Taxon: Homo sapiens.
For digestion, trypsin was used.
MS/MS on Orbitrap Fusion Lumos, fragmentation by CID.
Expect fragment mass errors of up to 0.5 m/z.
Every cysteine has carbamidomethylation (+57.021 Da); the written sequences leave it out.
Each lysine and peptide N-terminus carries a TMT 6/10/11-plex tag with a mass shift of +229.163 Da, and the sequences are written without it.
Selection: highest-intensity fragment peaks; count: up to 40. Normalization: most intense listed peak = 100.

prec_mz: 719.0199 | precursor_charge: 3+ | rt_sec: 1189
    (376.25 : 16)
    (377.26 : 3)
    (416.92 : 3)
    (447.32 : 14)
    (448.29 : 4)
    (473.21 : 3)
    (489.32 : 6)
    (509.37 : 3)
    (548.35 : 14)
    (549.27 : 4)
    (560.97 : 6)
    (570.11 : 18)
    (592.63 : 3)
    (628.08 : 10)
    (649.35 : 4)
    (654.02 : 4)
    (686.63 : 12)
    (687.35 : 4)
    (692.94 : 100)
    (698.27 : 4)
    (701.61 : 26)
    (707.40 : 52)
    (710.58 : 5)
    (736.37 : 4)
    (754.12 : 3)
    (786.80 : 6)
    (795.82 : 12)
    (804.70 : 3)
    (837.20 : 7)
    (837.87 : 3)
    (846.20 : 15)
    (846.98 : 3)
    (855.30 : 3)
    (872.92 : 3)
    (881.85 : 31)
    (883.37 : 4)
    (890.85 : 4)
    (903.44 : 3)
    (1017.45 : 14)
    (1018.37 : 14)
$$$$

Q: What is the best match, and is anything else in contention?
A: ENPDM[+15.9949]ANPSAM[+15.9949]STTAK
Match probability: 99%

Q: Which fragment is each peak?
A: 376.25 [y1]; 377.26 [y1 iso1]; 447.32 [y2]; 448.29 [y2 iso1]; 473.21 [b2]; 548.35 [y3]; 549.27 [y3 iso1]; 570.11 [y9++]; 649.35 [y4]; 795.82 [b13-H2O++ or b13-NH3++]; 881.85 [b15-H2O++]; 883.37 [y6]; 903.44 [b6]; 1017.45 [b7]